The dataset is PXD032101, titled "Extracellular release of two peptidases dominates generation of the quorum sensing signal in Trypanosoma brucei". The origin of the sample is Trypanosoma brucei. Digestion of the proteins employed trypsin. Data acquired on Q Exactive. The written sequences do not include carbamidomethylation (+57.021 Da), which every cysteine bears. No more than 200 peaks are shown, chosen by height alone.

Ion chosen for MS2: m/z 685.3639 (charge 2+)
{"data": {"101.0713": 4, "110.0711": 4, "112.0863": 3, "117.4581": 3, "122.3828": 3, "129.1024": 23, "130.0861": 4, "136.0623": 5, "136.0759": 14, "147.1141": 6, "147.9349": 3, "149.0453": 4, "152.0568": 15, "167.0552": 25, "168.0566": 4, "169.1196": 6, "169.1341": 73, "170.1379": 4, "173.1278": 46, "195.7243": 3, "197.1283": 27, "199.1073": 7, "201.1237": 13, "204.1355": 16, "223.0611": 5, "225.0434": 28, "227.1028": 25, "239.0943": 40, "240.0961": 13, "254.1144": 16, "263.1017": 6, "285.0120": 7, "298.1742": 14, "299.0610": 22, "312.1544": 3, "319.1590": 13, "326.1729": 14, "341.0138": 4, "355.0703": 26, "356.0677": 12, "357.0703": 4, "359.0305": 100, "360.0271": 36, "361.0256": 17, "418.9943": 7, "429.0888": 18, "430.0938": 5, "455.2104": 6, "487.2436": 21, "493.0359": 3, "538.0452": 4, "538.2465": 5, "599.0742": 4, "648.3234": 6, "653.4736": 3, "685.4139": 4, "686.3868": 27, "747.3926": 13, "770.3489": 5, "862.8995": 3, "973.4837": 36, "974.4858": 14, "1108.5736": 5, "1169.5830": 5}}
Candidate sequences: {"SLPVPEVETVDGK": 0.99}
Monoisotopic mass: 1368.7137 Da; Error: -0.3 ppm; Intensity explained: 27%; Bond coverage: 8 of 12; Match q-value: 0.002; Protein match: Bloodstream-specific protein 2 (BS2, P12865); Species: Trypanosoma brucei; Precursor neutral mass: 1368.713 Da; Residues whose order the peaks leave open: S1-L2, P5-E6, E8-V10
Peak annotations:
ion	m/z
y1	147.1141
y2	204.1355
y3	319.1590
y6	648.3234
y7	747.3926
y9	973.4837
y9^2	487.2436
y11	1169.5830
b2	201.1237
b3	298.1742
y1-H2O	129.1024
y1-NH3	130.0861
a2	173.1278
internal VPE	326.1729
internal PEVE	455.2104
y9 M+1	974.4858